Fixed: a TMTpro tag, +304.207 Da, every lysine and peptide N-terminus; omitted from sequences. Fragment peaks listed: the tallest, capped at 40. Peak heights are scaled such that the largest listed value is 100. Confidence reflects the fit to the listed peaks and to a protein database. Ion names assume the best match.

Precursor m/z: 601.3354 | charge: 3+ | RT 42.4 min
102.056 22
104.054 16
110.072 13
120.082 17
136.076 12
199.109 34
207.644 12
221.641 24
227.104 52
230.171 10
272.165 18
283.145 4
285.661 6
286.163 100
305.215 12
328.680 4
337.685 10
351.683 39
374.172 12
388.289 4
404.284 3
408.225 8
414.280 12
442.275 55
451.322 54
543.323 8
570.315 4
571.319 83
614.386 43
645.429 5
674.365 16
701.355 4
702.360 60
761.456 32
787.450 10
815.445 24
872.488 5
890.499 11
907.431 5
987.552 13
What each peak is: 286.163: b2(2+), 571.319: b2, 702.360: b3, 442.275: b1, 451.322: y1, 227.104: int PE, 614.386: y2, 351.683: b3(2+), 199.109: int PE-CO, 761.456: y3, 221.641: b1(2+), 815.445: b4, 102.056: E immonium, 120.082: F immonium, 104.054: M immonium, 674.365: a3, 987.552: y5, 110.072: H immonium, 136.076: Y immonium, 305.215: whole tag, 374.172: int PEF, 414.280: a1, 890.499: y4, 787.450: a4, 408.225: b4(2+), 543.323: a2, 872.488: y4-H2O
Proposed peptide: HEMLPEFYK
Est. probability: 0.99
Modified residues: only the fixed ones
Precursor mass error: +6.3 ppm
Matched intensity: 90%
Backbone bonds with an ion: 8 of 8
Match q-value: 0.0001
Organism: Mus musculus

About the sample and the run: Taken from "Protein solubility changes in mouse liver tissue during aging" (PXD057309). The biological material was derived from Mus musculus. Sample conditions: run type: fraction series; material: liver; fraction: 48. The peptides come from proteins digested with trypsin. Acquired on Orbitrap Exploris 480 with HCD.